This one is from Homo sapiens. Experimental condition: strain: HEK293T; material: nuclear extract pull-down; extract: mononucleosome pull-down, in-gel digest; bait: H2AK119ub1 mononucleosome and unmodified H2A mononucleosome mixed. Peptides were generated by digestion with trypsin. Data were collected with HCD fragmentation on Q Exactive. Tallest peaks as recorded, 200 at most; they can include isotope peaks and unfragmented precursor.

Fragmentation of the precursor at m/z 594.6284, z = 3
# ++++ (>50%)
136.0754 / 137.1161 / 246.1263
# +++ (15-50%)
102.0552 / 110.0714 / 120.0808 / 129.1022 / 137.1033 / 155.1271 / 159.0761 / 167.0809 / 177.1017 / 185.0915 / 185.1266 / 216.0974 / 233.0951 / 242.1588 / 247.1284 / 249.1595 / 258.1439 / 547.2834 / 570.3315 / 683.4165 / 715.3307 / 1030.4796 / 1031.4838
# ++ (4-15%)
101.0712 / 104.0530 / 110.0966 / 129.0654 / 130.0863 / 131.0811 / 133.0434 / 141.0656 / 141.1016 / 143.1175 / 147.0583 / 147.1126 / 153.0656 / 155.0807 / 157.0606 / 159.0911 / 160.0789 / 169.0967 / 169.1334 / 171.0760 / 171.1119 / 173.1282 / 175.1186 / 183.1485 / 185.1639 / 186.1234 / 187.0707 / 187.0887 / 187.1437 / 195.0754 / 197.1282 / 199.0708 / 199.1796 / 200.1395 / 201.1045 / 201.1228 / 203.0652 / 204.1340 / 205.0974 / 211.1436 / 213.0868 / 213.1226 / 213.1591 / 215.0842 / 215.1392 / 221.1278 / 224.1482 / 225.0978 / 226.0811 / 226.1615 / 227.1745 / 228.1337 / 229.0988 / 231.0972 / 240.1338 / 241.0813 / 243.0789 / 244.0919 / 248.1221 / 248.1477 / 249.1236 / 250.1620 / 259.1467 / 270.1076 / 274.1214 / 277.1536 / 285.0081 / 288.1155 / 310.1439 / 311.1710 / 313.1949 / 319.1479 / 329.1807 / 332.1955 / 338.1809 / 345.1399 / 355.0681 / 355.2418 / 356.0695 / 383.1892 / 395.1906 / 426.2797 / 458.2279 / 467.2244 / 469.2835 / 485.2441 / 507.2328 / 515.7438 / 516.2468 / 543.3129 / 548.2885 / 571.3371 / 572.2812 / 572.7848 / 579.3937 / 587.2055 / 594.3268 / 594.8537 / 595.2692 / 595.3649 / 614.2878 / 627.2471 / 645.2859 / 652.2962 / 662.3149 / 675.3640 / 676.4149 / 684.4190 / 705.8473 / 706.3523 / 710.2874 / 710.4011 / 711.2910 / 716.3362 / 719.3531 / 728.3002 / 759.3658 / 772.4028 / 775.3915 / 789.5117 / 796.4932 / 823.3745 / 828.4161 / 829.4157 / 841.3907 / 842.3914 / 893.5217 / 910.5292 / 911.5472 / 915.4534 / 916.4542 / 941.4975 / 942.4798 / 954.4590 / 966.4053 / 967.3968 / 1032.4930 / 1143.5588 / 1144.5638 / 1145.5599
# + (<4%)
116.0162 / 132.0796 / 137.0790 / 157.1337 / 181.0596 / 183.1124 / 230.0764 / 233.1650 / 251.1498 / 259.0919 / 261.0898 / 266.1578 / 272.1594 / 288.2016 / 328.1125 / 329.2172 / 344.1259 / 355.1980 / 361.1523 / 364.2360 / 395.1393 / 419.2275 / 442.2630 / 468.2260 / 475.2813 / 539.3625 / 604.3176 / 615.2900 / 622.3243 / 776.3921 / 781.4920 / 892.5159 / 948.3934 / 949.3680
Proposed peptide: HSLEC(+57.02)TLILTEGDSAK(+8.01) (90%)
PTMs: carbamidomethylation on C5 and a heavy SILAC label on K16 | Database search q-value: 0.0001 | Protein: DNA topoisomerase 2-beta (TOP2B, Q02880) | Location: 472-487 | Neutral mass: 1780.863 Da | Residues the ladder does not order: H1-S2, G12-D13
Explained peaks: {"155.1271": "y1+ +K(+8.01)", "226.1615": "y2+ +A", "313.1949": "y3+ +S", "485.2441": "y5+ +GD", "614.2878": "y6+ +E", "715.3307": "y7+ +T", "828.4161": "y8+ +L", "941.4975": "y9+ +I", "225.0978": "b2+ +HS", "338.1809": "b3+ +L", "467.2244": "b4+ +E", "627.2471": "b5+ +C(+57.02)", "728.3002": "b6+ +T", "841.3907": "b7+ +L", "954.4590": "b8+ +I", "137.1161": "y1-H2O+", "710.2874": "b6-H2O+", "823.3745": "b7-H2O+", "102.0552": "immonium E", "110.0714": "immonium H", "133.0434": "immonium C(cam)", "468.2260": "b4+ M+1", "615.2900": "y6+ M+1", "711.2910": "b6-H2O+ M+1", "716.3362": "y7+ M+1", "829.4157": "y8+ M+1", "842.3914": "b7+ M+1"}